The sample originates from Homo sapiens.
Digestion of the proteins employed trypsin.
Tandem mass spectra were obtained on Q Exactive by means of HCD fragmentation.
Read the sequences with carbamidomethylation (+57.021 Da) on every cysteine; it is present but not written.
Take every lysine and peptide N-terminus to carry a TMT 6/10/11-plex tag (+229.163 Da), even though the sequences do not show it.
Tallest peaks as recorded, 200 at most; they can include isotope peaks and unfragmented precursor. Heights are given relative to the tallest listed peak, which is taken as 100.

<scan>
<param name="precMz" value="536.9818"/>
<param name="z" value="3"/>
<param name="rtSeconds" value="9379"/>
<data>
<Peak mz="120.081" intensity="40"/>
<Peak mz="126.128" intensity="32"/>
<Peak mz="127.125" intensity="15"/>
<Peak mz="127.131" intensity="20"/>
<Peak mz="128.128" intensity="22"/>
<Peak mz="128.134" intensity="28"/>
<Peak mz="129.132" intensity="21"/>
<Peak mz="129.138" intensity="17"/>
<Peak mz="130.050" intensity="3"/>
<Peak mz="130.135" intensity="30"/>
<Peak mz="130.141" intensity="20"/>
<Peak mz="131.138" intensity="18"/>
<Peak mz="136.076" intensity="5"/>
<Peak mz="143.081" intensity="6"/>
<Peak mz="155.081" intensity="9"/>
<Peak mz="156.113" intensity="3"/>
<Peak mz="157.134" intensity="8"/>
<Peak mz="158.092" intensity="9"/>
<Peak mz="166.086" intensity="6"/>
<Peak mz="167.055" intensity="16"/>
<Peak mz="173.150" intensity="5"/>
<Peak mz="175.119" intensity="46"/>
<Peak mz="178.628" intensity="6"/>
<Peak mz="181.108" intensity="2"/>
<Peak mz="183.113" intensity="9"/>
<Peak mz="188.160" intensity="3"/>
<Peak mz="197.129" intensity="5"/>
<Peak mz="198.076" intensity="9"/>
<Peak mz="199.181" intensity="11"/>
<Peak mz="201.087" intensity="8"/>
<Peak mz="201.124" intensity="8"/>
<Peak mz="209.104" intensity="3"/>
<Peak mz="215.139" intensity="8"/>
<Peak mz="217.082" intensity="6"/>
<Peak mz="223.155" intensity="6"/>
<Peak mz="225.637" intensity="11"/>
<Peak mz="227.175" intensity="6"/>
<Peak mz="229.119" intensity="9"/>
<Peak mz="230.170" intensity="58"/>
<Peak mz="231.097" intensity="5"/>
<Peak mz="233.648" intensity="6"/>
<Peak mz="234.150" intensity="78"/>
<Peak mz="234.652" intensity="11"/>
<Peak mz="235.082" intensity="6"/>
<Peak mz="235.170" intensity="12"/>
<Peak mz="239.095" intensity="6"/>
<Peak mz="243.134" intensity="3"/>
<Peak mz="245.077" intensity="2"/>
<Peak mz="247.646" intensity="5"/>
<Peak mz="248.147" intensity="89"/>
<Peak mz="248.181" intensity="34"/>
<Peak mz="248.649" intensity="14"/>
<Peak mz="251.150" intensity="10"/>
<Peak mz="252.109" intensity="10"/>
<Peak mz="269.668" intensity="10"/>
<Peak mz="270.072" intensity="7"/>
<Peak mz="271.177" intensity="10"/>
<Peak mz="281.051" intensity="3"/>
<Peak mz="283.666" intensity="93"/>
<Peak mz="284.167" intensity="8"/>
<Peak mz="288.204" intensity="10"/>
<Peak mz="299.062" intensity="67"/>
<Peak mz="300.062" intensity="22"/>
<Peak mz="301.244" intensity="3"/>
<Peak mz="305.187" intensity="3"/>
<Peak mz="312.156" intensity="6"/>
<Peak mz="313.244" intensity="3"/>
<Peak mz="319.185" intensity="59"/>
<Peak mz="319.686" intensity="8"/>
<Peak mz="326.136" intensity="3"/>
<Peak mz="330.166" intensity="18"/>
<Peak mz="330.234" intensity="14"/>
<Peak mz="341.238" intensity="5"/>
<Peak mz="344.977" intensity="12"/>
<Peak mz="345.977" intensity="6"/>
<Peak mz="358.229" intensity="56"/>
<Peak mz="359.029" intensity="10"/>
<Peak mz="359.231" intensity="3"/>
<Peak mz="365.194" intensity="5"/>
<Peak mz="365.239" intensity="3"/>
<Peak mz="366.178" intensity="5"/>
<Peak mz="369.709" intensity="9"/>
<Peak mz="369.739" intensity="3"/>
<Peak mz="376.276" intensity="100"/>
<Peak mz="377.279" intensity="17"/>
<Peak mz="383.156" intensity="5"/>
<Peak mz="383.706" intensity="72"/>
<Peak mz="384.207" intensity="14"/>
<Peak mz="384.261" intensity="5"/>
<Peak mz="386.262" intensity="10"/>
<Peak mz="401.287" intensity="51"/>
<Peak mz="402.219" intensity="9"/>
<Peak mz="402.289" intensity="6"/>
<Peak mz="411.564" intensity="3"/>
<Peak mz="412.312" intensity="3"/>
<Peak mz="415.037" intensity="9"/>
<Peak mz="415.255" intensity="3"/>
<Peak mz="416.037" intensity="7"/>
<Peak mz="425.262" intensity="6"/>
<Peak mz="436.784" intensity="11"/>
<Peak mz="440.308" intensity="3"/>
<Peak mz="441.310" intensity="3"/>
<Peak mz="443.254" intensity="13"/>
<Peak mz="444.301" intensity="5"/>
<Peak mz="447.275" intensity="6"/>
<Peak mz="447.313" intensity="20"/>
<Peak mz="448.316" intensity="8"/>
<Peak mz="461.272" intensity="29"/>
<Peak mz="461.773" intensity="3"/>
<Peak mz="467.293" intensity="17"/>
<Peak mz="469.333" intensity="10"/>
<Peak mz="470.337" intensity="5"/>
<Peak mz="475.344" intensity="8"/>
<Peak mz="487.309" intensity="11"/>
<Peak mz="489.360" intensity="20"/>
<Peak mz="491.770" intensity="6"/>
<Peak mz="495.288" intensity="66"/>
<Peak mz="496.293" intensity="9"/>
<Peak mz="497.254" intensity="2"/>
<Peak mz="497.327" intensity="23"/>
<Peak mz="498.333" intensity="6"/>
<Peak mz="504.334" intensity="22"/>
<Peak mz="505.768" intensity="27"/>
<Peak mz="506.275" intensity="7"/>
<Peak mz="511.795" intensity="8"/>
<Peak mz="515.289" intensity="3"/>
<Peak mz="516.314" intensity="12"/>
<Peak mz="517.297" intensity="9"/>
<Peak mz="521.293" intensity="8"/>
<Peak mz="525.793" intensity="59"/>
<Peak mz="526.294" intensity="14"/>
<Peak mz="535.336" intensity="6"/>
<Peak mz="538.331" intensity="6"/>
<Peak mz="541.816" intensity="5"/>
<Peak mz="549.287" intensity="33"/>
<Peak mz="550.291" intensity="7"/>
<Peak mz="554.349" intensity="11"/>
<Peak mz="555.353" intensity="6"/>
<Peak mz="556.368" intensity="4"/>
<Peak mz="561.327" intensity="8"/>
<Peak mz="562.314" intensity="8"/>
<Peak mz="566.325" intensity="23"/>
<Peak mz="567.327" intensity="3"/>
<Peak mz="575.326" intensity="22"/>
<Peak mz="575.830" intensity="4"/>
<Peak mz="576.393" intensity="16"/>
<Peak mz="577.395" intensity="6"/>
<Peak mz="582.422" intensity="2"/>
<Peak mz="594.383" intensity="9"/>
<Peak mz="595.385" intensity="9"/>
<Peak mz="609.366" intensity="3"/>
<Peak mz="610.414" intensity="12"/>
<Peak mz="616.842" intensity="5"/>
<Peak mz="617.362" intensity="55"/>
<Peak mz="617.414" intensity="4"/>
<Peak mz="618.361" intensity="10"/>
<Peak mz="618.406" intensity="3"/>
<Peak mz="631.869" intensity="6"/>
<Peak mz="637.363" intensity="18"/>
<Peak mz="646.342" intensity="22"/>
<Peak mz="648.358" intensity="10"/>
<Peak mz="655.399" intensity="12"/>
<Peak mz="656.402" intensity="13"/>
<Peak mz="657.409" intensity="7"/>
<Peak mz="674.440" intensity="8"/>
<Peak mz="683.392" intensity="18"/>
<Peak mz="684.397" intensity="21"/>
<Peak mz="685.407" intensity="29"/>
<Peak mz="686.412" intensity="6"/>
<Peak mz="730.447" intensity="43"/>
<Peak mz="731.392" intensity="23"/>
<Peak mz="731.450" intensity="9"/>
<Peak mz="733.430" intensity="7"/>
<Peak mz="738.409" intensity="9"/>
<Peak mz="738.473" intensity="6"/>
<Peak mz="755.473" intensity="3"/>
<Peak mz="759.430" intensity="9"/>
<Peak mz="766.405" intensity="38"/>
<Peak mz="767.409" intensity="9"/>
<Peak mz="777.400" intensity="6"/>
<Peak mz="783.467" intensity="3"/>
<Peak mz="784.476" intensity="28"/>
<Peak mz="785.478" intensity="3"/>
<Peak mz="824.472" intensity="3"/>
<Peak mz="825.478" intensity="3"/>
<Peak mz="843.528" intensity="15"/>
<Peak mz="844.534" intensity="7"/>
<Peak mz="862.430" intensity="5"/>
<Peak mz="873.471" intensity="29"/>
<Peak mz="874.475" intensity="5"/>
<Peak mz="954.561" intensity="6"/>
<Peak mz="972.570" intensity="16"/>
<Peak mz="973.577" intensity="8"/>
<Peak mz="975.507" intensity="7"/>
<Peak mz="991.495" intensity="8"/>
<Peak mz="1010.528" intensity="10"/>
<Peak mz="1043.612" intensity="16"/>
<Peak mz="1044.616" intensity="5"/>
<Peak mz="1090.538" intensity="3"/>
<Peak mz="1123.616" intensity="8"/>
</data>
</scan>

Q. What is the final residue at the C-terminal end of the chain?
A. Arginine, R.

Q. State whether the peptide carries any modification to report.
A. No reportable modification.

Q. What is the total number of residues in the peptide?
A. The peptide is 12 residues long.

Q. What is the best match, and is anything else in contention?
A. QHAAEIITDLLR
Confidence: 99%

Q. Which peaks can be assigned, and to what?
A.
b3 2+ 283.666
b2 2+ 248.147
b5 2+ 383.706
b2 495.288
b4 2+ 319.185
cleaved tag 230.170
b1 358.229
y5 617.362
y3 401.287
y1 175.119
y6 730.447
b5 766.405
tag reporter 126.128
tag reporter 130.135
tag reporter 128.134
b3 566.325
tag reporter 128.128
tag reporter 129.132
tag reporter 127.131
tag reporter 130.141
b4 637.363
tag reporter 131.138
internal ITD 330.166
tag reporter 129.138
a2 467.293
y9 1043.612
y8 972.570
tag reporter 127.125
y7 843.528
a1 330.234
b2 2+ isotope 248.649
b5 2+ isotope 384.207
y4 516.314
y5 isotope 618.361
y2 288.204
y2-NH3 271.177
b2 isotope 496.293
y1-NH3 158.092
y6 isotope 731.450
a5 738.409
b5 isotope 767.409
b3 2+ isotope 284.167
b4 2+ isotope 319.686
y8 isotope 973.577
y7 isotope 844.534
y8-H2O 954.561
y3 isotope 402.289
internal ITD-H2O 312.156
y9 isotope 1044.616
y3-NH3 384.261
b1 isotope 359.231
a4 609.366
b3 isotope 567.327

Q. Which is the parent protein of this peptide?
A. Far upstream element-binding protein 1 (FUBP1, Q96AE4), residues 333 to 344.